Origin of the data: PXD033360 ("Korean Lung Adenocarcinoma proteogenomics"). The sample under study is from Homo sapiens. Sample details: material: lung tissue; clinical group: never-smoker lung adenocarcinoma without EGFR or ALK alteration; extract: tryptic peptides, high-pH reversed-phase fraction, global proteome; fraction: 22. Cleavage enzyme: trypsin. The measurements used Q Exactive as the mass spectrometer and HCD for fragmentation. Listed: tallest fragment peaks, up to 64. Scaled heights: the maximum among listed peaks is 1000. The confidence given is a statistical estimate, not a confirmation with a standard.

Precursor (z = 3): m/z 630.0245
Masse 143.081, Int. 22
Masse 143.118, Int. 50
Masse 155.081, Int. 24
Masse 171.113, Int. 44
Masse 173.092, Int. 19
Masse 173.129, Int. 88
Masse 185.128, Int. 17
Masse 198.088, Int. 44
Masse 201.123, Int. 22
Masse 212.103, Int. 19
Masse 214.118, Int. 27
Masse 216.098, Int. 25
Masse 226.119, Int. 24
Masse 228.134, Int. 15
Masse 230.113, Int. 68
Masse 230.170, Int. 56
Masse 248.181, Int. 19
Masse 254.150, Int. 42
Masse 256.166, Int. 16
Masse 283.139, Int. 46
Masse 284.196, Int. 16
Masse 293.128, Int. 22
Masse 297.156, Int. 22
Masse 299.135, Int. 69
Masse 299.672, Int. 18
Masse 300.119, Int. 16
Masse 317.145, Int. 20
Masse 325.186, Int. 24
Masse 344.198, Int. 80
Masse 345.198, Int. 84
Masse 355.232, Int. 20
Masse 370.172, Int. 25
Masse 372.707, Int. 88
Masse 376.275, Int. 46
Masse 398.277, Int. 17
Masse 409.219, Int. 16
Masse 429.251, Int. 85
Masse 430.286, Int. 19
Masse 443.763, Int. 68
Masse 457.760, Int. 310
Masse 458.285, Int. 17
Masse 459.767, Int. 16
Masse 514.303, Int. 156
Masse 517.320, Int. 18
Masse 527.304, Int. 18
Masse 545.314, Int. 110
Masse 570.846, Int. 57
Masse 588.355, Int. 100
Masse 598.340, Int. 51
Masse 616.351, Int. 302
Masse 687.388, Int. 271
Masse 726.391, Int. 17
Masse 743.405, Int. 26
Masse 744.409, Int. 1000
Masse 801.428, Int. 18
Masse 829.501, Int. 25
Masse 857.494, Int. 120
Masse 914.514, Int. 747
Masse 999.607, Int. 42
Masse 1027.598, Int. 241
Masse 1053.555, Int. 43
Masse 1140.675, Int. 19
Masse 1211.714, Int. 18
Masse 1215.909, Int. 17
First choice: (+229.16)-DLSAAGIGLLAAATQSLS
Confidence: confident, 99%
Modifications: a TMT 6/10/11-plex tag on the N-terminus
Monoisotopic mass: 1887.0516 Da
Mass error: +0.0 ppm
Matched intensity: 73%
Backbone bonds with an ion: 11 of 17
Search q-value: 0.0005
Source protein: Matrin-3 (MATR3, P43243)
Protein positions: 20-37
Organism: Homo sapiens
Precursor neutral mass: 1887.052 Da
Stretches of unproven order: A12-S18
Peak identities:
- 345.198: b1
- 458.285: b2
- 545.314: b3
- 616.351: b4
- 687.388: b5
- 744.409: b6
- 857.494: b7
- 914.514: b8
- 1027.598: b9
- 1140.675: b10
- 1211.714: b11
- 201.123: y2-H2O
- 527.304: b3-H2O
- 598.340: b4-H2O
- 726.391: b6-H2O
- 430.286: a2
- 517.320: a3
- 588.355: a4
- 829.501: a7
- 999.607: a9
- 143.081: internal-AA
- 143.118: internal-GI-CO
- 155.081: internal-AT-H2O
- 171.113: internal-GI
- 173.092: internal-AT
- 185.128: internal-LA
- 198.088: internal-QS-H2O
- 212.103: internal-TQ-H2O
- 214.118: internal-AAA
- 216.098: internal-QS
- 228.134: internal-GIG
- 230.113: internal-TQ
- 256.166: internal-LAA
- 284.196: internal-IGL
- 299.135: internal-TQS-H2O
- 317.145: internal-TQS
- 355.232: internal-GLLA
- 230.170: intact tag